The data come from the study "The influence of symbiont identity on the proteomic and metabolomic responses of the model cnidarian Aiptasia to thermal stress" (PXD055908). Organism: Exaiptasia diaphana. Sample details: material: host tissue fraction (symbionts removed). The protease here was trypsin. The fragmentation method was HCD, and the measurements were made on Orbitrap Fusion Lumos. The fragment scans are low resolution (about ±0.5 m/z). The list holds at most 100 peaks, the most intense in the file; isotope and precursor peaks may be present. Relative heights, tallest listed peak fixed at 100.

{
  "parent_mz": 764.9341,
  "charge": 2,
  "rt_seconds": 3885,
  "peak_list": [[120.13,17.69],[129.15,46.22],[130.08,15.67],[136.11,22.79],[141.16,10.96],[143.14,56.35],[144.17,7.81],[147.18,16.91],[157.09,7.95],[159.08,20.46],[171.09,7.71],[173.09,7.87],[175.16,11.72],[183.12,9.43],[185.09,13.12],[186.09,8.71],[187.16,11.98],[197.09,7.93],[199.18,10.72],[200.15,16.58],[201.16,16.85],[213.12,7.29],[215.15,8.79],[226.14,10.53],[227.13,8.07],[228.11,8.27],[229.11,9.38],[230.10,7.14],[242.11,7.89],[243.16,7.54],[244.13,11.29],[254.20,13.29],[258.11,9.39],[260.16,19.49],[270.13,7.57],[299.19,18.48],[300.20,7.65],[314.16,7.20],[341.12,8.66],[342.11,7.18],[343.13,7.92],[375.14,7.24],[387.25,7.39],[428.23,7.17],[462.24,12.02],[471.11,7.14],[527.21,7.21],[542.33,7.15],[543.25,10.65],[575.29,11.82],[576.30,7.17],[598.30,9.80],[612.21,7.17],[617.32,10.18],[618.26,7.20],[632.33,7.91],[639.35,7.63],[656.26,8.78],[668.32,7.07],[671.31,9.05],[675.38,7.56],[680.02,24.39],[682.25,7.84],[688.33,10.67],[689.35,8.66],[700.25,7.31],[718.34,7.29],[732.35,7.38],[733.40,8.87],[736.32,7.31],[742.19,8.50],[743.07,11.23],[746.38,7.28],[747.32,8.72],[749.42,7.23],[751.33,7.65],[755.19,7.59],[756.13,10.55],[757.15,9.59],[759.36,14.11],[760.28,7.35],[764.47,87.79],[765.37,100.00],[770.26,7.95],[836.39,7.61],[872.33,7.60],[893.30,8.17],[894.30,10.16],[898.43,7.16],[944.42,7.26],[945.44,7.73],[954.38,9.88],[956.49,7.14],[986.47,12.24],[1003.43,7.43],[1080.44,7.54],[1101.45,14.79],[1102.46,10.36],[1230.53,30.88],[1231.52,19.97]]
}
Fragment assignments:
143.14: a1
129.15: y1-H2O
1230.53: y11
680.02: y12^2
1231.52: y11 M+1
260.16: y2
299.19: b2
147.18: y1
1101.45: y10
759.36: y7
986.47: y9
462.24: y4
575.29: y5
688.33: y6
543.25: b4
756.13: prec-H2O^2
1102.46: y10 M+1
954.38: b8
770.26: b6
242.11: y2-H2O
171.09: b1
639.35: b5-H2O
872.33: y8
760.28: y7 M+1
375.14: y3
428.23: b3
Best hit: (cam)-LKEDNLALLSDLK
ID confidence: 90%
Modified residues: carbamidomethylation on the N-terminus | Chemical formula: C67H117N17O23 | Calculated monoisotopic mass: 1527.8508 Da | Precursor mass error: +1.8 ppm | Share of listed intensity explained: 32% | Bond coverage: 12 of 12 | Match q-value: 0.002 | From protein: Uncharacterized protein (A0A913WWE5) | Protein positions: 1118-1130 | Species: Exaiptasia diaphana